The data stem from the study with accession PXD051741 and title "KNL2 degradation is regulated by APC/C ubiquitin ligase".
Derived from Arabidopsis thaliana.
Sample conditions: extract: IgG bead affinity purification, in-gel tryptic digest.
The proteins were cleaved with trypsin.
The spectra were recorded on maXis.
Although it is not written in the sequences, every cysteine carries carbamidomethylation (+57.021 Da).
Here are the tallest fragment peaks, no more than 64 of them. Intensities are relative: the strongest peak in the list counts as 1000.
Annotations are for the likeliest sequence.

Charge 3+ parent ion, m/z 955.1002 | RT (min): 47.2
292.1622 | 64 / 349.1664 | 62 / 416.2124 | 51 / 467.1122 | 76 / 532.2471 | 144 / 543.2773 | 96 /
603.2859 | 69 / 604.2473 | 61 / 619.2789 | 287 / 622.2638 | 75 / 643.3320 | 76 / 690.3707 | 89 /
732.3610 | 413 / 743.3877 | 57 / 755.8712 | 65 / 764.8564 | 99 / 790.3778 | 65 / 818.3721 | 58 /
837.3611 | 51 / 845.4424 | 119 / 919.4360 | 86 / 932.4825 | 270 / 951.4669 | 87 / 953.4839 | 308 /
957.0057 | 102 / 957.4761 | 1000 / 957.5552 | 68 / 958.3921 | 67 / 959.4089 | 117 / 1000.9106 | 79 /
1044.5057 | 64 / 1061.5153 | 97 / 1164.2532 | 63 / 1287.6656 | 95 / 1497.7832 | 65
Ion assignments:
ion	m/z
y4	532.2471
y5	619.2789
y6	732.3610
y7	845.4424
y8	932.4825
b18-H2O++	1000.9106
y9-NH3	1044.5057
y9	1061.5153
Top candidate: VAMTHPMAVTNCNIDM[Oxidation]ESLISDQNR 45%; VAMTHPM[Oxidation]AVTNCNIDMESLISDQNR 25%; VAM[Oxidation]THPMAVTNCNIDMESLISDQNR 20%
Localization is not certain.
Protein: Coatomer subunit gamma (At4g34450, Q0WW26) | Residues: 319-343